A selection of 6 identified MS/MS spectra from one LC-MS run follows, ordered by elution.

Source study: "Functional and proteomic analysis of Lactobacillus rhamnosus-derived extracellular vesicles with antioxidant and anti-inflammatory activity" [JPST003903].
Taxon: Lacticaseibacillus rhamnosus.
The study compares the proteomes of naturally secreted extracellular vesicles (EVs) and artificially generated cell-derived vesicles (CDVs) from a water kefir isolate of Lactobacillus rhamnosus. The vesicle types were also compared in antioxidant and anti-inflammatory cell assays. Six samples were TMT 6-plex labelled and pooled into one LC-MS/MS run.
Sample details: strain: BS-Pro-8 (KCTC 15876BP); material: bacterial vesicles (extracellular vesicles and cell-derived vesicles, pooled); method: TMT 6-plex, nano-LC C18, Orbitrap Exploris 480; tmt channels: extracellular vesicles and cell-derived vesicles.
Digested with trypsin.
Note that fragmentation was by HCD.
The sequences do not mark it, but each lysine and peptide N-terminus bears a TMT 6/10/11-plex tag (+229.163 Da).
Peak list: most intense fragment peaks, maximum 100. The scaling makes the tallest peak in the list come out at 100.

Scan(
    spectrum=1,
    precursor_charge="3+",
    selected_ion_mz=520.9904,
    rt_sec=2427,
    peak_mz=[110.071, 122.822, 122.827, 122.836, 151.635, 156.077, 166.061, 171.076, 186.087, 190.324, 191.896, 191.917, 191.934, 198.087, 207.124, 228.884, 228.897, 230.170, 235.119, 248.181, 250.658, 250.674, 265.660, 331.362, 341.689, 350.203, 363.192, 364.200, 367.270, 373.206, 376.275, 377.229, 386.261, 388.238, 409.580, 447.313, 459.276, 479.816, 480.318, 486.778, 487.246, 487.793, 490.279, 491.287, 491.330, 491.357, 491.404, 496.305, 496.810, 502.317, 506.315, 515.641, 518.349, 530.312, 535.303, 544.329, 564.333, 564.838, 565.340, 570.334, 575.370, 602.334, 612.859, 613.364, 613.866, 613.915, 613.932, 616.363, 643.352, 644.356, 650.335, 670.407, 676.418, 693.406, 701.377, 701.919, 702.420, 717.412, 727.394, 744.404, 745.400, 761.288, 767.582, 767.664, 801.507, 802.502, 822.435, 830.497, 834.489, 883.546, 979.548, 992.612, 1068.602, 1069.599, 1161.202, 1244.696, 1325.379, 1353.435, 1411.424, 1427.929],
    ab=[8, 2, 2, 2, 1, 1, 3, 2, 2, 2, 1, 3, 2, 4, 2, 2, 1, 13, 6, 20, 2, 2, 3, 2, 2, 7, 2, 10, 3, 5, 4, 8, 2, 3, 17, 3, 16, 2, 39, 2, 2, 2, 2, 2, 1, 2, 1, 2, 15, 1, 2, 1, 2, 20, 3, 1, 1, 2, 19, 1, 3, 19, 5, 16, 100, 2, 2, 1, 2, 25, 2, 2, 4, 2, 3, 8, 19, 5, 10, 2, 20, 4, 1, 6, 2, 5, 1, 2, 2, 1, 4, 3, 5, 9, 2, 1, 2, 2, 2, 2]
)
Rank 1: GVTDPEKK
Estimated confidence: high, 90%
Ions assigned: 230.170: whole tag | 367.270: y2^2 | 376.275: y1 | 386.261: b2 | 480.318: y4^2 | 602.334: b4

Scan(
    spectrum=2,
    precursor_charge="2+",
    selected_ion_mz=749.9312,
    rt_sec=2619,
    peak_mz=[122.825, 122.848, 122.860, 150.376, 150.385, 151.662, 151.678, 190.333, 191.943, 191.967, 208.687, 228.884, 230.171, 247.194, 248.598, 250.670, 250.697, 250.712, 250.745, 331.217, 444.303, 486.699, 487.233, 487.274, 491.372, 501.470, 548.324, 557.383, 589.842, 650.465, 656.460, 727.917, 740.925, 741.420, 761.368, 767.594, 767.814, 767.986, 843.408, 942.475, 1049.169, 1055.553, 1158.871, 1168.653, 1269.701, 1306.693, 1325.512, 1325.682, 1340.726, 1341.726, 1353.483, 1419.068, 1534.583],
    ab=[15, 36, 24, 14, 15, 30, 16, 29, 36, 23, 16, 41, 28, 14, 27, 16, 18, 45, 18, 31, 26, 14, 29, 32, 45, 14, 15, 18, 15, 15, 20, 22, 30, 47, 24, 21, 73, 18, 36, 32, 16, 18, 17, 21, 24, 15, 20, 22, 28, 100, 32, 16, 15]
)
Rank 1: TLLVSQSHTAGR
Estimated confidence: high, 90%
Ions assigned: 230.171: whole tag | 331.217: b1 | 444.303: b2 | 548.324: b8^2 | 557.383: b3 | 589.842: b9-18^2 | 656.460: b4 | 740.925: parent-18^2 | 741.420: parent-17^2 | 843.408: y8 | 942.475: y9 | 1055.553: y10 | 1168.653: y11

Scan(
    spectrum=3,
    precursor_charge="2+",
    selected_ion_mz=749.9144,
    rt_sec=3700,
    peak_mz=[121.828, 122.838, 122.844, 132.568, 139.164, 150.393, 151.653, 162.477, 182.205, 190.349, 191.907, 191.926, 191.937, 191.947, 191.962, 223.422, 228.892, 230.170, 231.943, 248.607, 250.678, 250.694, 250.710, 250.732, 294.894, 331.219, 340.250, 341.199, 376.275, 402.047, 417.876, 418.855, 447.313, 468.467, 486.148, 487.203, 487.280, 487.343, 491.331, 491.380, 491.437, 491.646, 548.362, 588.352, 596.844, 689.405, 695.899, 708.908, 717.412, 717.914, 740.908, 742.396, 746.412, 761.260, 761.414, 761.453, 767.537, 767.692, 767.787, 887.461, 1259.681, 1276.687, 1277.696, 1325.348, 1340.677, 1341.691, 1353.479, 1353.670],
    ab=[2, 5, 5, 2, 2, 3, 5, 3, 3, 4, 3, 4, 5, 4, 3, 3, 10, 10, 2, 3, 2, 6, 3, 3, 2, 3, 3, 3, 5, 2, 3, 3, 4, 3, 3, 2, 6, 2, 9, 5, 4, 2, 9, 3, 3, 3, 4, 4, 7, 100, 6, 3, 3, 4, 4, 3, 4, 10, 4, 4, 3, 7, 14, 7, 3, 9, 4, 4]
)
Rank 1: TGTVTM[Oxidation]DTAK
Estimated confidence: high, 90%
Ions assigned: 230.170: whole tag | 331.219: b1 | 376.275: y1 | 447.313: y2 | 548.362: y3 | 588.352: b4 | 689.405: b5 | 717.914: parent-64^2 | 740.908: parent-18^2

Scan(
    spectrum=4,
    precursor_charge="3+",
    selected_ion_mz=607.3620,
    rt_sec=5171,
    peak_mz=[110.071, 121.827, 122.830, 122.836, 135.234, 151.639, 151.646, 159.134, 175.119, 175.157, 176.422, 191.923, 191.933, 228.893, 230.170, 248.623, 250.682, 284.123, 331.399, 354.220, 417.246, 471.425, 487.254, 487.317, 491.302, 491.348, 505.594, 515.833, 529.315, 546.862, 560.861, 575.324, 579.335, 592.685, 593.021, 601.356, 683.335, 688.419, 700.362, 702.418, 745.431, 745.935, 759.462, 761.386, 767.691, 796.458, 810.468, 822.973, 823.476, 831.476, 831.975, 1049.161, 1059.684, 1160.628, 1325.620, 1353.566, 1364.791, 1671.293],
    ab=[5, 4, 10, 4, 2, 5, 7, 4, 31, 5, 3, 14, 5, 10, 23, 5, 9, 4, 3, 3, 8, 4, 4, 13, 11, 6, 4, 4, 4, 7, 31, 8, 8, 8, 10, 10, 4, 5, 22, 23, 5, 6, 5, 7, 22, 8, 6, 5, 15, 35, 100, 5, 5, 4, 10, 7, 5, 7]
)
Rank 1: TTFLAKPGEIER
Estimated confidence: very high, 99%
Ions assigned: 175.119: y1 | 230.170: whole tag | 284.123: PGE internal | 417.246: y3 | 529.315: y7^2 | 560.861: b6^2 | 579.335: b3 | 601.356: parent-18^3 | 683.335: y6-17 | 700.362: y6 | 702.418: b9^2 | 745.431: y11^2 | 745.935: y11^2 13C | 823.476: b11^2

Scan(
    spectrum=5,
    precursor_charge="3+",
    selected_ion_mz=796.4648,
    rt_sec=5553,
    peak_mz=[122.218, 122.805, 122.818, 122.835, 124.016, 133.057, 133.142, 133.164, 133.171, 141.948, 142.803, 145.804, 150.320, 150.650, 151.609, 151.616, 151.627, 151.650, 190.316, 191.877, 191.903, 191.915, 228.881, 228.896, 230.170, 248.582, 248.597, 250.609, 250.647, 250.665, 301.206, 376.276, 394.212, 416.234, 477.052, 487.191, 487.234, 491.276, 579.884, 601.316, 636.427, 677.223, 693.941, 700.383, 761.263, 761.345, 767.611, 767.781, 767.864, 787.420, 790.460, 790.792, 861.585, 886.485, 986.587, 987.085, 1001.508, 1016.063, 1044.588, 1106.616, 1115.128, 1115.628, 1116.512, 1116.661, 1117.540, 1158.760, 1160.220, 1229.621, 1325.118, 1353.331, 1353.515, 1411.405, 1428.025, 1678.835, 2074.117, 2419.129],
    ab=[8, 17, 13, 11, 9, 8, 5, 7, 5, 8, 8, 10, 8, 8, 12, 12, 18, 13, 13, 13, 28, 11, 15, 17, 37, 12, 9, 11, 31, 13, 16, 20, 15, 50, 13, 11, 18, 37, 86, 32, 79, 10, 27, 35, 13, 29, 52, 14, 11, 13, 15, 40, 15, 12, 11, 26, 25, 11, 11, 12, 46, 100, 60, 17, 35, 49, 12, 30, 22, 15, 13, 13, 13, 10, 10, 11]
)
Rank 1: ADGQVSVDDLPTVQKK
Estimated confidence: very high, 99%
Ions assigned: 230.170: whole tag | 301.206: b1 | 376.276: y1 | 416.234: b2 | 579.884: y6^2 | 601.316: b4 | 636.427: y7^2 | 693.941: y8^2 | 700.383: b5 | 787.420: b6 | 790.460: parent-18^3 | 790.792: parent-17^3 | 861.585: y3 | 886.485: b7 | 1001.508: b8 | 1158.760: y6 | 1229.621: b10

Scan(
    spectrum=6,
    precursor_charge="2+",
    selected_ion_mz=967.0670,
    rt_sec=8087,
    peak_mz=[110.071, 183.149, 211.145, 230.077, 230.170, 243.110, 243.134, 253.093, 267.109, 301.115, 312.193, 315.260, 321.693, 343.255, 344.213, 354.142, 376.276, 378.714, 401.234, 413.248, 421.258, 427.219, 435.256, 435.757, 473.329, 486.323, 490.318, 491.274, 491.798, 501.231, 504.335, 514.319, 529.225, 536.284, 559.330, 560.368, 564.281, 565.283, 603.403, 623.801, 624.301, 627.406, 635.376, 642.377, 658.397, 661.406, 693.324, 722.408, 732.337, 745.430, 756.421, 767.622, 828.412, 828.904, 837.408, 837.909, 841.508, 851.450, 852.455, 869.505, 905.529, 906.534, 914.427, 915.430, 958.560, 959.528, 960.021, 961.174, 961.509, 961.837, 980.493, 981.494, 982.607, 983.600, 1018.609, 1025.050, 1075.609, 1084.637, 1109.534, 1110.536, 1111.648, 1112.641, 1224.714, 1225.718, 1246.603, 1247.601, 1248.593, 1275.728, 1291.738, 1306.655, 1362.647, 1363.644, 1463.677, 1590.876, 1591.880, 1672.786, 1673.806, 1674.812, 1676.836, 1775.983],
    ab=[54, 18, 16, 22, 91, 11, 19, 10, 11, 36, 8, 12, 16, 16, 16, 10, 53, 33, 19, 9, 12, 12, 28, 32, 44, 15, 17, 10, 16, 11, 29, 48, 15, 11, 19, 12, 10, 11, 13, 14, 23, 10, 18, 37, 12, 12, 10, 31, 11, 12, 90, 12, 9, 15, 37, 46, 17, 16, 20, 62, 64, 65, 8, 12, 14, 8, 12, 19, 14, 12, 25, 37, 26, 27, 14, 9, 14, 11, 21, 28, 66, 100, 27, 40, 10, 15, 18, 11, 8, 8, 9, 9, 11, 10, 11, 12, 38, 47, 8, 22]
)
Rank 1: ISEVSLGTWQLGGK
Estimated confidence: high, 90%
Ions assigned: 230.170: whole tag | 315.260: a1 | 343.255: b1 | 376.276: y1 | 490.318: y3 | 559.330: b3 | 603.403: y4 | 658.397: b4 | 745.430: b5 | 1075.609: y8 | 1275.728: y10 | 1590.876: y13 | 1591.880: y13 13C